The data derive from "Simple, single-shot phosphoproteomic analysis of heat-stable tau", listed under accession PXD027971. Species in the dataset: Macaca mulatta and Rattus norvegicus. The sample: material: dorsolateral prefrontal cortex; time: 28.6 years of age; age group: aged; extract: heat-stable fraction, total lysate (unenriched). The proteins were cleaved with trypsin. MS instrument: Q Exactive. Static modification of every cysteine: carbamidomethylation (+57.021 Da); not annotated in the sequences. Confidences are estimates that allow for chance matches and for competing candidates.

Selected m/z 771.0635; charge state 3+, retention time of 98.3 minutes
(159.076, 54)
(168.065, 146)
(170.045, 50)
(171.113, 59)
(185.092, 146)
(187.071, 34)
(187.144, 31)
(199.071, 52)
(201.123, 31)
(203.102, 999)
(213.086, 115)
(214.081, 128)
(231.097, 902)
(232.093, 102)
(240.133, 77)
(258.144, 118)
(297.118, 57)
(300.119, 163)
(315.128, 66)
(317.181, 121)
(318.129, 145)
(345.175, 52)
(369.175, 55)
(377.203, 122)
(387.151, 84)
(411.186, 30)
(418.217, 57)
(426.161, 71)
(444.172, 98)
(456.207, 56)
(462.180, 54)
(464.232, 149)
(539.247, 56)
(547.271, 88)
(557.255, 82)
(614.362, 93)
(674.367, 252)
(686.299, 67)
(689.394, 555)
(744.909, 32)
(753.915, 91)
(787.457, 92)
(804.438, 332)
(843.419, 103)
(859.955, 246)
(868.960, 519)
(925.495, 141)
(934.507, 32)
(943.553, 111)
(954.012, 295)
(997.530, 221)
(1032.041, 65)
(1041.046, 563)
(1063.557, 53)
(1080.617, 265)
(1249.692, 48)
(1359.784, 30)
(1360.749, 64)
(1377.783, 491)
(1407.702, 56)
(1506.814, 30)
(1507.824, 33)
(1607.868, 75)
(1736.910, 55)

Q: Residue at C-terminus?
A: It is lysine (K).

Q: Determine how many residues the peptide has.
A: 21 residues in total.

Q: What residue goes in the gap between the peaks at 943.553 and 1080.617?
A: The gap equals 137.064 and corresponds to histidine (H), which has a residue mass of 137.059.

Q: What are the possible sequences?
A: TESSGIETEPTVHRLPLSTEK
Confidence in the match: 99%

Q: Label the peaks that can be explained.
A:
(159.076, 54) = unassigned
(168.065, 146) = unassigned
(170.045, 50) = unassigned
(171.113, 59) = internal GI
(185.092, 146) = unassigned
(187.071, 34) = unassigned
(187.144, 31) = unassigned
(199.071, 52) = unassigned
(201.123, 31) = internal TV
(203.102, 999) = a2
(213.086, 115) = b2-H2O
(214.081, 128) = internal SSG-H2O
(231.097, 902) = b2
(232.093, 102) = internal SSG
(240.133, 77) = unassigned
(258.144, 118) = y2-H2O
(297.118, 57) = unassigned
(300.119, 163) = b3-H2O
(315.128, 66) = unassigned
(317.181, 121) = unassigned
(318.129, 145) = b3
(345.175, 52) = internal SSGI
(369.175, 55) = unassigned
(377.203, 122) = y3
(387.151, 84) = b4-H2O
(411.186, 30) = unassigned
(418.217, 57) = unassigned
(426.161, 71) = unassigned
(444.172, 98) = b5-H2O
(456.207, 56) = unassigned
(462.180, 54) = b5
(464.232, 149) = y4
(539.247, 56) = unassigned
(547.271, 88) = unassigned
(557.255, 82) = b6-H2O
(614.362, 93) = unassigned
(674.367, 252) = y6
(686.299, 67) = b7-H2O
(689.394, 555) = y12(2+)
(744.909, 32) = y13-H2O(2+)
(753.915, 91) = y13(2+)
(787.457, 92) = y7
(804.438, 332) = y14(2+)
(843.419, 103) = unassigned
(859.955, 246) = y15-H2O(2+)
(868.960, 519) = y15(2+)
(925.495, 141) = y16(2+)
(934.507, 32) = unassigned
(943.553, 111) = y8
(954.012, 295) = y17(2+)
(997.530, 221) = y18(2+)
(1032.041, 65) = y19-H2O(2+)
(1041.046, 563) = y19(2+)
(1063.557, 53) = unassigned
(1080.617, 265) = y9
(1249.692, 48) = unassigned
(1359.784, 30) = y12-H2O
(1360.749, 64) = y12-NH3
(1377.783, 491) = y12
(1407.702, 56) = unassigned
(1506.814, 30) = y13
(1507.824, 33) = y13 M+1
(1607.868, 75) = y14
(1736.910, 55) = y15

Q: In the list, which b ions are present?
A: b2, b3 and b5.